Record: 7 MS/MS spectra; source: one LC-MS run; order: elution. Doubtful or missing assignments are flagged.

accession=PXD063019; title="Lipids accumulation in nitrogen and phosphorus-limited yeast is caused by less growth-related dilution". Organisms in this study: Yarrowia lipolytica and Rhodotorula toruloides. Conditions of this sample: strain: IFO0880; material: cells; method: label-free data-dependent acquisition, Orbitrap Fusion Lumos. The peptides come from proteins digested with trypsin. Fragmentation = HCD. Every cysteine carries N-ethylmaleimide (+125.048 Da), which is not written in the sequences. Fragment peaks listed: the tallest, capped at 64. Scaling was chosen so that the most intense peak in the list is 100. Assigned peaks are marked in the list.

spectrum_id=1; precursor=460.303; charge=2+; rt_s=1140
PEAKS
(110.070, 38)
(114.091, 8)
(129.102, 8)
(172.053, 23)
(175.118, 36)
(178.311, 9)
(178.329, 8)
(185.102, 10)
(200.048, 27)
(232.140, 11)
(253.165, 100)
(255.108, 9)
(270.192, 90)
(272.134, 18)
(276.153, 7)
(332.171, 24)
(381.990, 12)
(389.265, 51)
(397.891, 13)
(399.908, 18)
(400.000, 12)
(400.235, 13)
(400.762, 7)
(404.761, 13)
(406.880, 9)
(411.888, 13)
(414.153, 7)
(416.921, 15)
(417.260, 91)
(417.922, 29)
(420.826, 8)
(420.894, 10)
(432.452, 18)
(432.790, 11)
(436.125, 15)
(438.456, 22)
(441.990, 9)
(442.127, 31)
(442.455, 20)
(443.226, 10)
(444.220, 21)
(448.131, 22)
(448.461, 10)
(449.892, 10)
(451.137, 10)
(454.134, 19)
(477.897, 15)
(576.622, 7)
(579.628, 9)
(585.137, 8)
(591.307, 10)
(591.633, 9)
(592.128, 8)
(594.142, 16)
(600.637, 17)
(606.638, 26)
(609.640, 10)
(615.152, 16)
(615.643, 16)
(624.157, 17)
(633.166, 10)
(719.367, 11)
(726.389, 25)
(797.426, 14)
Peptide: none found

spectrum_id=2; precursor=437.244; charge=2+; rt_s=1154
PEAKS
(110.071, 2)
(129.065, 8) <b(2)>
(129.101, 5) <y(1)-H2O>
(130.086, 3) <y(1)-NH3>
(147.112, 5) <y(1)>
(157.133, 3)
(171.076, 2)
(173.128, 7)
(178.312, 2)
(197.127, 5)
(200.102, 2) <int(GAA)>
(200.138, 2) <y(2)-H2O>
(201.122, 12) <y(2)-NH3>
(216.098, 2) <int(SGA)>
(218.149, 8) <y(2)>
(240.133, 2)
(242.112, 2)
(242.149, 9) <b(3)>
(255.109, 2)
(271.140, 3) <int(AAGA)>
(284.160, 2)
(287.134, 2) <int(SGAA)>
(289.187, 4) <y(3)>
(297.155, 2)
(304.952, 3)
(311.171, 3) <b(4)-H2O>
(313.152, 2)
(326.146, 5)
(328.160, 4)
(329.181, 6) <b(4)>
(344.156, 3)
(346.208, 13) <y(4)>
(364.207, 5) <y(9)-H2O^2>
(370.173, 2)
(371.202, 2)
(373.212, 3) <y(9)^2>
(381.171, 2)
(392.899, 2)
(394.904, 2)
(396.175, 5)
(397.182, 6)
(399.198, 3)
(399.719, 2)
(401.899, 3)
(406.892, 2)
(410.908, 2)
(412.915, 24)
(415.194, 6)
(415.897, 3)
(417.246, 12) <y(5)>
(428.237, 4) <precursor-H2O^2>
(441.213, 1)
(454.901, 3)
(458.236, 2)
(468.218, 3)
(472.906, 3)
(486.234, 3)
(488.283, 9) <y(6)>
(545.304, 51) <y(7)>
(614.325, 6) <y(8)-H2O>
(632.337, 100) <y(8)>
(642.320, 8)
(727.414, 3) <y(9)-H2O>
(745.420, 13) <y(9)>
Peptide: GALSGAAGAAK (confidence 0.99)
Protein: HECT-type E3 ubiquitin transferase (FGENESH: predicted gene_6.181, A0A0K3CEP6)

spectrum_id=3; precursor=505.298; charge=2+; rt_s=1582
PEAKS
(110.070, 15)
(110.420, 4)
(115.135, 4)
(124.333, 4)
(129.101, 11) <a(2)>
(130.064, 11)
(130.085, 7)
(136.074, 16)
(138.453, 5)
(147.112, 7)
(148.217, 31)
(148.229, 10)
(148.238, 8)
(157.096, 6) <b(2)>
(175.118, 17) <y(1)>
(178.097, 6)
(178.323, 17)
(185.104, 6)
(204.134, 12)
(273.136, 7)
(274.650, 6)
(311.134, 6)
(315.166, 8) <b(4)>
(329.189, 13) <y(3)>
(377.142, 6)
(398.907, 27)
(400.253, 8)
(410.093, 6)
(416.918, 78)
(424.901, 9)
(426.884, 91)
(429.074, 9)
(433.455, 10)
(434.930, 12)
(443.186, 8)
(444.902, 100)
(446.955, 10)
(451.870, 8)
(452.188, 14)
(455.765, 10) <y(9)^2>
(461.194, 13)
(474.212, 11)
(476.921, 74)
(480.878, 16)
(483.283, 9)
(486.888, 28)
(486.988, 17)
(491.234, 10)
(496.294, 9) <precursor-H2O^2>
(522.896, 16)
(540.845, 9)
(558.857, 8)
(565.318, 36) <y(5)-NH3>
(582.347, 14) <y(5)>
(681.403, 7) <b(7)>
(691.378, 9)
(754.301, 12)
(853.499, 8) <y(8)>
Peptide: VGTGIPRPGR (confidence 0.85)

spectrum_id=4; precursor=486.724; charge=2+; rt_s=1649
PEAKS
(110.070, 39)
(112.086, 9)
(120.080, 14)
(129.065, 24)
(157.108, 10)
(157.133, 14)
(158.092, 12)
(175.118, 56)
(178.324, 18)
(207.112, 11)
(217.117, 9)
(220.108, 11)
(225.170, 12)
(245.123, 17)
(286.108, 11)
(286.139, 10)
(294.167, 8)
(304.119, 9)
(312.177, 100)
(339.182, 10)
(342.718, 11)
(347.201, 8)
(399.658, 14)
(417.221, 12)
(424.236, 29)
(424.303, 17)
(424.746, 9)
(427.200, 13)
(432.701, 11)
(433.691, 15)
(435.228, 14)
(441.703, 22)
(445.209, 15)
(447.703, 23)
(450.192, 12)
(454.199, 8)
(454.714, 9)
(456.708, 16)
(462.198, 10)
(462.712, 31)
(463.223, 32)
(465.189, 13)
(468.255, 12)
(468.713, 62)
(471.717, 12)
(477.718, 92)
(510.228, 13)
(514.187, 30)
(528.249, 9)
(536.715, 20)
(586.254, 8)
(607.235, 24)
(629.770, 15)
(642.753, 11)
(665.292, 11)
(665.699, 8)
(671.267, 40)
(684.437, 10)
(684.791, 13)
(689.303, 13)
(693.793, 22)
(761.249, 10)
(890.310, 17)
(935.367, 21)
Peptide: unassigned

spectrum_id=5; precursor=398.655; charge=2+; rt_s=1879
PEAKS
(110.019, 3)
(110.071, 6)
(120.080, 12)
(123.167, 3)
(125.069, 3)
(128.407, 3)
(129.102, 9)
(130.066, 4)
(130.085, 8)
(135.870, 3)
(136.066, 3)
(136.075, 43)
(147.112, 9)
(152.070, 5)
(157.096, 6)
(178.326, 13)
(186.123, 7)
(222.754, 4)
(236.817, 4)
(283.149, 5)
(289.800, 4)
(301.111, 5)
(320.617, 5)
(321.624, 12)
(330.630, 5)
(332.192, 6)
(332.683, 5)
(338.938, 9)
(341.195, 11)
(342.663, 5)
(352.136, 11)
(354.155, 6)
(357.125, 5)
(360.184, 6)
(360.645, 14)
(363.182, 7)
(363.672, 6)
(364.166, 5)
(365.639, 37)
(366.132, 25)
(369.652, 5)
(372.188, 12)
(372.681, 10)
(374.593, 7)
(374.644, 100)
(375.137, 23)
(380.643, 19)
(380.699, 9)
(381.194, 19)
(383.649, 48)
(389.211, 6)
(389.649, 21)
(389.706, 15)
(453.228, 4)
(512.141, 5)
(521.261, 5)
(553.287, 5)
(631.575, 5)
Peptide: unidentified

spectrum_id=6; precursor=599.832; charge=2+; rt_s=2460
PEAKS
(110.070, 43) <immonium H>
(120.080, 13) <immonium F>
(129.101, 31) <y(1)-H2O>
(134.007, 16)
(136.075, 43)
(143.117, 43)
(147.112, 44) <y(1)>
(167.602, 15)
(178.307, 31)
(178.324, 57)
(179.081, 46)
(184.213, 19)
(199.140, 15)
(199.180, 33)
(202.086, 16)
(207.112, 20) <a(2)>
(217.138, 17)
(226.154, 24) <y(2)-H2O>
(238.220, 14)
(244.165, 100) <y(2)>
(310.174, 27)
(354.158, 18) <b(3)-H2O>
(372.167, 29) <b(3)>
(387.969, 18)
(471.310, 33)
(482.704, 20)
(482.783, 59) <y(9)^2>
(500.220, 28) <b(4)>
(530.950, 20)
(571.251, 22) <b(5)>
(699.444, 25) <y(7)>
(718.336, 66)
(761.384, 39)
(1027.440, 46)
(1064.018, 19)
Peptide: SFHQAISALPK (confidence 0.90)

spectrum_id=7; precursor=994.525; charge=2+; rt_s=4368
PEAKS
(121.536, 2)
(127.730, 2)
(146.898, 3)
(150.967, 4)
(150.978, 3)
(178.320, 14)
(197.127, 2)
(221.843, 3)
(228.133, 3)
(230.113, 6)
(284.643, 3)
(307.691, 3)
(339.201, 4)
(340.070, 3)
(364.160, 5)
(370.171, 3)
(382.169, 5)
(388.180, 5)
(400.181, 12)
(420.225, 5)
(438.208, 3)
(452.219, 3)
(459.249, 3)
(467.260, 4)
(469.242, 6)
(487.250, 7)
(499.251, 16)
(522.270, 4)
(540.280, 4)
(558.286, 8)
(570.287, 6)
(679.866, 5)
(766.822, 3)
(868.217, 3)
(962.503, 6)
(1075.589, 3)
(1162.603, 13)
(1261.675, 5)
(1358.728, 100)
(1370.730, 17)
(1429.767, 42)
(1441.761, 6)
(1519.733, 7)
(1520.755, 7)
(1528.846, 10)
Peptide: unassigned